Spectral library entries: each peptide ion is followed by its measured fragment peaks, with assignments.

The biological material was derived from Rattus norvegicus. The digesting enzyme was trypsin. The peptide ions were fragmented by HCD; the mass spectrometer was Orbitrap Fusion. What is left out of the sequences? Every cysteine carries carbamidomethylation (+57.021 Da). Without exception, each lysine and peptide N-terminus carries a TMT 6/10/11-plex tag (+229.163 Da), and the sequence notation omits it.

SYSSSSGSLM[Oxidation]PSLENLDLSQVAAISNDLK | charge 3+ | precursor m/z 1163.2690
(157.097 | 78)[int(PS-CO)]  (167.081 | 184)[int(PS-H2O)]  (173.128 | 125)[int(SL-CO)]  (183.113 | 88)[int(SL-H2O)]  (185.092 | 163)[int(PS)]  (200.139 | 140)[int(NL-CO)]  (201.123 | 211)[int(SL)]  (211.108 | 77)
(216.098 | 152)[int(SQ)]  (226.082 | 96)[int(EN-H2O)]  (228.134 | 183)[int(NL)]  (229.118 | 100)[int(LD)]  (230.170 | 955)[cleaved tag]  (243.134 | 115)[int(LE)]  (244.093 | 83)[int(EN)]  (245.095 | 84)[int(M[Oxidation]P)]
(248.181 | 178)  (280.165 | 179)[int(PSL-H2O)]  (289.207 | 75)[a1]  (298.176 | 109)[int(PSL)]  (311.171 | 88)  (315.166 | 133)[int(SQV)]  (317.109 | 109)[int(SND)]  (317.202 | 204)[b1]
(339.166 | 98)[int(LEN-H2O)]  (343.161 | 123)[int(NLD)]  (357.177 | 109)[int(LEN)]  (376.276 | 748)[y1]  (399.224 | 90)  (427.219 | 261)[int(PSLE)]  (452.271 | 161)[a2]  (480.266 | 198)[b2]
(489.360 | 999)[y2]  (496.240 | 105)  (524.235 | 131)  (534.264 | 97)  (539.303 | 82)[a3]  (541.262 | 157)[int(PSLEN)]  (567.298 | 253)[b3]  (604.387 | 189)[y3]
(626.338 | 86)[a4]  (654.333 | 242)[b4]  (713.367 | 84)[a5]  (718.430 | 275)[y4]  (723.352 | 116)[b5-H2O]  (741.362 | 244)[b5]  (769.372 | 158)  (800.399 | 109)[a6]
(805.462 | 716)[y5]  (828.394 | 211)[b6]  (885.415 | 326)[b7]  (918.546 | 258)[y6]  (944.453 | 305)[a8]  (954.436 | 383)[b8-H2O]  (972.447 | 916)[b8]  (989.583 | 265)[y7]
(1015.491 | 125)  (1057.536 | 254)[a9]  (1060.620 | 391)[y8]  (1067.520 | 259)[b9-H2O]  (1085.532 | 729)[b9]  (1159.689 | 104)[y9]  (1168.567 | 371)[b10-CH4SO]  (1232.567 | 431)[b10]
Certainty: near certain

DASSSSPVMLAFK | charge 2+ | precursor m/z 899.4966
(120.081 | 39)[F immonium]  (169.133 | 112)[int(PV-CO)]  (173.149 | 54)  (176.160 | 49)  (185.092 | 46)[int(SP)]  (186.153 | 81)  (188.160 | 119)  (197.128 | 103)[int(PV)]
(212.103 | 48)  (217.137 | 43)  (230.170 | 999)[cleaved tag]  (247.197 | 57)  (248.181 | 122)  (273.212 | 155)  (284.160 | 38)[int(SPV)]  (301.207 | 152)
(328.169 | 97)[int(PVM)]  (330.234 | 133)  (345.197 | 415)[b1]  (358.229 | 210)  (367.234 | 40)  (372.281 | 74)  (376.276 | 311)[y1]  (388.240 | 137)[a2]
(395.228 | 47)  (400.276 | 169)  (408.224 | 52)  (416.234 | 213)[b2]  (471.313 | 48)  (475.271 | 89)[a3]  (485.257 | 45)[b3-H2O]  (503.266 | 165)[b3]
(513.359 | 121)  (523.344 | 182)[y2]  (546.381 | 43)  (562.304 | 100)[a4]  (572.288 | 51)[b4-H2O]  (590.298 | 167)[b4]  (594.381 | 171)[y3]  (630.384 | 38)
(649.335 | 141)[a5]  (657.377 | 60)  (659.319 | 66)[b5-H2O]  (672.447 | 40)  (677.330 | 196)[b5]  (700.452 | 130)  (707.464 | 74)[y4]  (736.367 | 168)[a6]
(746.350 | 168)[b6-H2O]  (764.362 | 266)[b6]  (771.421 | 75)  (772.421 | 102)  (816.463 | 53)  (838.506 | 58)[y5]  (843.404 | 49)[b7-H2O]  (861.415 | 49)[b7]
(884.503 | 43)  (885.506 | 78)  (932.487 | 76)[a8]  (960.482 | 220)[b8]  (1034.625 | 69)[y7]  (1091.523 | 97)[b9]  (1204.604 | 45)[b10]  (1506.427 | 39)
Certainty: near certain

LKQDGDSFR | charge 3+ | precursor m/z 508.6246
(120.081 | 320)[F immonium]  (158.092 | 159)[y1-NH3]  (173.150 | 41)  (175.119 | 464)[y1]  (186.153 | 41)  (188.160 | 49)  (190.098 | 65)  (207.113 | 168)[int(SF-CO)]
(230.170 | 579)[cleaved tag]  (235.108 | 42)[int(SF)]  (305.161 | 103)[y2-NH3]  (315.260 | 120)[a1]  (322.188 | 72)[y2]  (336.763 | 69)  (343.255 | 129)[b1]  (350.760 | 119)[b2^2]
(360.281 | 41)  (391.209 | 38)[y3-H2O]  (392.193 | 46)[y3-NH3]  (400.792 | 67)  (409.220 | 934)[y3]  (414.790 | 75)[b3^2]  (436.311 | 56)  (472.303 | 467)[b4^2]
(500.814 | 93)[b5^2]  (522.335 | 120)  (542.389 | 33)  (543.386 | 31)  (545.396 | 31)  (546.395 | 38)  (557.827 | 60)  (558.328 | 999)[b6^2]
(581.268 | 598)[y5]  (587.847 | 160)  (591.310 | 130)[y8^2]  (592.838 | 102)[b7-H2O^2]  (601.350 | 55)[int(KQD)]  (601.844 | 234)[b7^2]  (647.852 | 133)  (661.381 | 90)
(674.859 | 74)  (676.364 | 82)  (683.371 | 293)  (683.871 | 389)  (685.374 | 362)  (696.295 | 85)[y6]  (773.400 | 60)  (785.474 | 72)
(786.472 | 84)  (788.481 | 72)  (789.479 | 75)  (807.328 | 37)[y7-NH3]  (824.353 | 81)[y7]  (957.522 | 102)  (960.529 | 90)  (961.527 | 101)
(1190.580 | 52)  (1196.600 | 43)  (1197.599 | 51)  (1207.604 | 173)  (1209.603 | 165)  (1211.608 | 72)  (1213.626 | 134)  (1215.619 | 173)
Certainty: near certain

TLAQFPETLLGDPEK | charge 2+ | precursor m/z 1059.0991
(120.081 | 108)[F immonium]  (136.076 | 89)  (138.052 | 44)  (138.055 | 377)  (155.081 | 47)  (156.076 | 57)  (159.091 | 59)  (173.149 | 37)
(175.119 | 69)  (176.160 | 65)  (181.599 | 260)  (183.149 | 40)  (186.153 | 51)  (188.160 | 43)  (199.108 | 70)[int(PE-CO)]  (204.087 | 81)
(212.103 | 90)  (226.119 | 41)  (227.103 | 118)[int(PE)]  (230.170 | 999)[cleaved tag]  (230.177 | 83)  (236.916 | 39)  (243.134 | 40)  (246.838 | 44)
(248.181 | 229)  (273.212 | 63)  (287.192 | 50)  (301.207 | 53)  (303.223 | 109)[a1]  (308.735 | 40)  (310.140 | 55)[int(PET-H2O)]  (317.261 | 46)
(328.151 | 60)[int(PET)]  (331.218 | 323)[b1]  (331.253 | 38)  (333.760 | 44)  (341.240 | 46)  (342.565 | 41)  (343.254 | 44)  (345.197 | 43)
(376.277 | 447)[y1]  (392.156 | 46)  (416.308 | 90)[a2]  (427.605 | 41)  (435.159 | 40)  (444.266 | 56)  (444.302 | 386)[b2]  (454.073 | 38)
(487.345 | 78)[a3]  (505.317 | 60)[y2]  (515.340 | 444)[b3]  (532.367 | 110)  (546.381 | 43)  (602.372 | 790)[y3]  (615.404 | 116)[a4]  (643.399 | 534)[b4]
(762.473 | 126)[a5]  (769.983 | 47)  (774.418 | 57)[y5]  (790.467 | 148)[b5]  (876.527 | 53)  (1016.561 | 54)[b7]  (1409.630 | 54)  (1506.257 | 61)
Certainty: near certain